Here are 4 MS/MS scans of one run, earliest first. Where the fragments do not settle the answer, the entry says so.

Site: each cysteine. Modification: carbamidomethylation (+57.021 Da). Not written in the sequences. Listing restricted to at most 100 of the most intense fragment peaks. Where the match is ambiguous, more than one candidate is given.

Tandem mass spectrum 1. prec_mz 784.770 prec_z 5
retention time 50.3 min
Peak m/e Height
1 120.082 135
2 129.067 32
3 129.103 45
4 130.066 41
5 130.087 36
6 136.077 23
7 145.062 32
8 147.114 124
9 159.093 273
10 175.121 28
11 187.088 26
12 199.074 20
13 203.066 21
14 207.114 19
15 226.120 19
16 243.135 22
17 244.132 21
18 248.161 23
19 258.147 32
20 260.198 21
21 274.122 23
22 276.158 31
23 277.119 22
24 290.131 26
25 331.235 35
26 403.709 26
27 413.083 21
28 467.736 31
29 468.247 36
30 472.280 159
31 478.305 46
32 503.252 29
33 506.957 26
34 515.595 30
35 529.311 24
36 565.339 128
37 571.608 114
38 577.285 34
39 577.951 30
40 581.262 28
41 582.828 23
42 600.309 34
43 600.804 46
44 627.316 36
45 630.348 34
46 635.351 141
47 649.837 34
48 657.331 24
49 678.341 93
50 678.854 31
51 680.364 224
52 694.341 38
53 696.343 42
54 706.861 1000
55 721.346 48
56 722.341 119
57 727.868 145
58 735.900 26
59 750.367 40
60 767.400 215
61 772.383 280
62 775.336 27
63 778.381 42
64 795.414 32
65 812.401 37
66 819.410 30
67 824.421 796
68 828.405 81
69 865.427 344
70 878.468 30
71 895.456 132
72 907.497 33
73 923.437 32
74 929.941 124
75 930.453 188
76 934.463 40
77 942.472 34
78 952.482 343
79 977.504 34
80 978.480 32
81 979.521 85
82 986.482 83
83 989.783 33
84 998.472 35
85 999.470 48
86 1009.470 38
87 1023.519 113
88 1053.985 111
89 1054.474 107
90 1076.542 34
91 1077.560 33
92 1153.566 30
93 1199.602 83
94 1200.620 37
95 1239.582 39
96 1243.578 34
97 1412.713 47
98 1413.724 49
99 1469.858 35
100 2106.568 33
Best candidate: (+42.01)-M(+15.99)AKYYASEIAGQTTSKCIEWMGGVGYTKDYPVEK (strong, 90%)
Identified fragments: 129.10 [y1-H2O] | 130.09 [y1-NH3] | 136.08 [imm. Y] | 147.11 [y1] | 159.09 [imm. W] | 258.15 [y2-H2O] | 276.16 [y2] | 472.28 [y4] | 577.29 [y15+++] | 600.31 [y10++] | 635.35 [y5] | 649.84 [y11++] | 678.34 [y12++] | 706.86 [y13++] | 750.37 [y6] | 772.38 [y14++] | 865.43 [y15++] | 878.47 [y7] | 929.94 [y16++] | 979.52 [y8] | 986.48 [y17++] | 1199.60 [y10] | 1243.58 [b11] | 1412.71 [y13] | 1413.72 [y13 isotope]

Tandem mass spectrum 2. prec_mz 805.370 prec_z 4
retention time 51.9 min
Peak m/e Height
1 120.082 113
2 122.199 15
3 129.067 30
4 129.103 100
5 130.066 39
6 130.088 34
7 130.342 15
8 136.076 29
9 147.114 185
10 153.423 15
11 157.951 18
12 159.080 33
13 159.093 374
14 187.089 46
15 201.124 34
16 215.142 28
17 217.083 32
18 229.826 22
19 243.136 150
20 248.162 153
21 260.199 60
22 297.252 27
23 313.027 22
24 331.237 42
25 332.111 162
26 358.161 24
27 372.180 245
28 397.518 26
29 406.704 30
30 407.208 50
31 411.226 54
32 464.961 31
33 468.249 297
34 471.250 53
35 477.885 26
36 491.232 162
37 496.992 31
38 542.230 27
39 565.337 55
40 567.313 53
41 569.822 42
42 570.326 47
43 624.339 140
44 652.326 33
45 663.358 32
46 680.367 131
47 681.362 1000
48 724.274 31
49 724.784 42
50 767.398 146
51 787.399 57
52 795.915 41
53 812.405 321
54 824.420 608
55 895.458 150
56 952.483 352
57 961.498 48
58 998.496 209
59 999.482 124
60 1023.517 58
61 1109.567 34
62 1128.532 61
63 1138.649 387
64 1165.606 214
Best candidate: SMAKYYASEIAGQTTSKCIEWMGGVGYTK with an M+1 precursor (weak, 60%); else SMAKYYASEIAGQ(+0.98)TTSKCIEWMGGVGYTK (very weak, 30%)
Identified fragments under the best match: 129.10 [y1-H2O] | 130.09 [y1-NH3] | 136.08 [imm. Y] | 147.11 [y1] | 159.09 [imm. W] | 248.16 [y2] | 406.70 [y8++] | 407.21 [y8++ isotope] | 411.23 [y3] | 468.25 [y4] | 491.23 [y9-NH3++] | 567.31 [y5] | 624.34 [y6] | 681.36 [y7] | 812.41 [y8]

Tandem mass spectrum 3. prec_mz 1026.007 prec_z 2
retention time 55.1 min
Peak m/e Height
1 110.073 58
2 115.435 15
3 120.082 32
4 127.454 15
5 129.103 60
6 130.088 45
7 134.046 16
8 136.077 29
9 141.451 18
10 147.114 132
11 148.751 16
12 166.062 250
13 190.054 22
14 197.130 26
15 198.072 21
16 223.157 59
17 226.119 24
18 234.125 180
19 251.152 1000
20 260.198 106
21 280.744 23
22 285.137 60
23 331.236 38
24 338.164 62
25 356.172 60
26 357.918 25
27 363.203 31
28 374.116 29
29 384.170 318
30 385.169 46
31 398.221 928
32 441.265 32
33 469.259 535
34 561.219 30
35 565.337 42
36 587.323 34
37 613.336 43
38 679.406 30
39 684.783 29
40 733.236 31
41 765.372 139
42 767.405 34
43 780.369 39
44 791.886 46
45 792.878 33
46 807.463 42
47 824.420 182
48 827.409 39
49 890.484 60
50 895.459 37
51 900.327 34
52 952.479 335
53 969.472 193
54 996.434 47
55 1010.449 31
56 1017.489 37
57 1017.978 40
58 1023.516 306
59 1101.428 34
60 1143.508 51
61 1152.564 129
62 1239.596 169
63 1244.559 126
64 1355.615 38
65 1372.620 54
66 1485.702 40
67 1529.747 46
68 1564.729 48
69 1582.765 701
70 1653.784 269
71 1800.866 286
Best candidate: IHFAPLQTFTDEEMMIK (very strong, 99%)
Identified fragments: 110.07 [imm. H] | 120.08 [imm. F] | 129.10 [y1-H2O] | 130.09 [y1-NH3] | 147.11 [y1] | 223.16 [a2] | 251.15 [b2] | 260.20 [y2] | 285.14 [int. HF] | 356.17 [int. HFA] | 398.22 [b3] | 441.27 [a4] | 469.26 [b4] | 587.32 [int. PLQTF] | 679.41 [b6] | 765.37 [b13++] | 780.37 [y6] | 791.89 [y13++] | 807.46 [b7] | 827.41 [y14++] | 890.48 [b8-H2O] | 969.47 [y16++] | 996.43 [y8] | 1017.49 [prec-NH3++] | 1143.51 [y9] | 1244.56 [y10] | 1355.62 [y11-NH3] | 1372.62 [y11] | 1485.70 [y12] | 1529.75 [b13] | 1564.73 [y13-H2O] | 1582.77 [y13] | 1653.78 [y14] | 1800.87 [y15]

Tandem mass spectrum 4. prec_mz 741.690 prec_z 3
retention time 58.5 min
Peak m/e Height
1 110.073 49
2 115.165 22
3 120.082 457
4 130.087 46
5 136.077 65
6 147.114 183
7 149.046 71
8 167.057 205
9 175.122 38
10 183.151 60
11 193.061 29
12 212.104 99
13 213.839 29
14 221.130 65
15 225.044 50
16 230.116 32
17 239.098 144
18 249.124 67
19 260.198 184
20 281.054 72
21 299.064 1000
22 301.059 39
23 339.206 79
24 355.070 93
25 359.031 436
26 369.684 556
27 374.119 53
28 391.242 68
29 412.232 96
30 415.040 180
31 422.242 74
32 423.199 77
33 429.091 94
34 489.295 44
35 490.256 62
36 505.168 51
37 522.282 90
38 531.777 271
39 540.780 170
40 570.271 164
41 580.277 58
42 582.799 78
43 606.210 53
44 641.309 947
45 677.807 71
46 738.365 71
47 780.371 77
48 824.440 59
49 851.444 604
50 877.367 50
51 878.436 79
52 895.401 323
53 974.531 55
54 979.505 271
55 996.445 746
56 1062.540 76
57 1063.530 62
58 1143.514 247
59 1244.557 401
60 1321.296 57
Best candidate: N(+0.98)GIHFAPLQTFTDEEMMIK (very strong, 99%)
Identified fragments: 110.07 [imm. H] | 120.08 [imm. F] | 130.09 [y1-NH3] | 147.11 [y1] | 212.10 [b4++] | 221.13 [int. TF-CO] | 230.12 [int. QT] | 249.12 [int. TF] | 260.20 [y2] | 339.21 [int. PLQ] | 369.68 [b7++] | 374.12 [int. DEE] | 391.24 [y3] | 423.20 [b4] | 490.26 [b9++] | 522.28 [y4] | 531.78 [b10-H2O++] | 540.78 [b10++] | 570.27 [b5] | 641.31 [b6] | 677.81 [y11-H2O++] | 738.37 [b7] | 780.37 [y6] | 851.44 [b8] | 895.40 [y7] | 979.51 [b9] | 996.45 [y8] | 1062.54 [b10-H2O] | 1063.53 [b10-NH3] | 1143.51 [y9] | 1244.56 [y10]

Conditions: Taxonomy: Homo sapiens. The method of fragmentation was HCD.